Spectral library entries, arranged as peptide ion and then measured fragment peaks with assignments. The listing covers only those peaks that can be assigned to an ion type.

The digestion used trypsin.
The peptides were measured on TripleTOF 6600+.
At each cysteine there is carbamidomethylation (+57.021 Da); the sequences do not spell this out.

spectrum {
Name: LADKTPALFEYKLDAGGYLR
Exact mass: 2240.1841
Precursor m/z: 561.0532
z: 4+
M/Z|rel. int.|Ion
120.0812|42|imm. F
136.0770|12|imm. Y
157.1330|15|a2
175.1177|8|y1
185.1269|12|b2
244.1316|7|internal DK
292.1654|10|internal YK
304.6732|7|b6-H2O++
345.1783|8|internal DKT
349.1965|10|b7++
405.2512|7|internal YKL
428.2476|8|b4
451.2648|12|y3
496.7838|14|y9++
508.2879|12|y4
511.2922|8|b5-H2O
529.2974|19|b5
565.3093|33|y5
634.3311|6|y11-NH3++
636.3527|42|y6
679.3785|20|b7-H2O
697.3928|100|b7
751.3806|49|y7
792.4580|12|b8-H2O
810.4766|69|b8
856.9537|25|y15++
864.4582|83|y8
992.5504|24|y9
1086.6010|7|b10
1155.6241|55|y10
1266.6562|20|y11-H2O
1284.6564|7|y11
1431.7347|86|y12
1544.8298|20|y13
1813.9539|10|y16
2128.1160|20|y19
}
How sure: 99%

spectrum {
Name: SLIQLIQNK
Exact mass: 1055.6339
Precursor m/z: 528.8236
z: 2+
M/Z|rel. int.|Ion
129.1010|17|y1-H2O
130.0858|12|y1-NH3
173.1284|76|a2
201.1230|78|b2
227.1742|10|internal LI
242.1477|28|internal IQ
261.1563|30|y2
314.2111|38|b3
389.2197|23|y3
428.7674|37|y7++
442.2672|25|b4
502.2956|47|y4
555.3478|10|b5
615.3804|88|y5
668.4324|20|b6
726.4084|31|y6-NH3
743.4393|100|y6
839.5076|12|y7-NH3
856.5233|60|y7
893.4925|2|b8-NH3
910.5265|5|b8
}
How sure: 99%

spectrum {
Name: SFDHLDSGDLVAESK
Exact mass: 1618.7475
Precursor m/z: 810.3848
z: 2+
M/Z|rel. int.|Ion
147.1156|67|y1
234.1461|100|y2
434.2295|67|y4
453.2071|28|internal HLDS
487.1918|67|b4
600.2694|67|b5
635.8054|100|y12++
693.8116|67|b13++
801.3868|100|prec-H2O++
974.3901|100|b9
1020.4695|67|y10
1087.4656|67|b10
1186.5494|67|b11
1257.5942|33|b12
1368.6450|33|y13-NH3
1386.6100|33|b13
1473.6326|33|b14
}
How sure: 98%

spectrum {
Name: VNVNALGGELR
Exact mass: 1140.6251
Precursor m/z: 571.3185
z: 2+
M/Z|rel. int.|Ion
197.0883|17|b2-NH3
214.1173|67|b2
313.1819|25|b3
455.7593|17|y9-H2O++
498.2719|25|b5
531.2864|67|y5
562.7991|17|prec-NH3++
644.3643|59|y6
715.4071|25|y7
829.4593|100|y8
928.5212|58|y9
}
How sure: 99%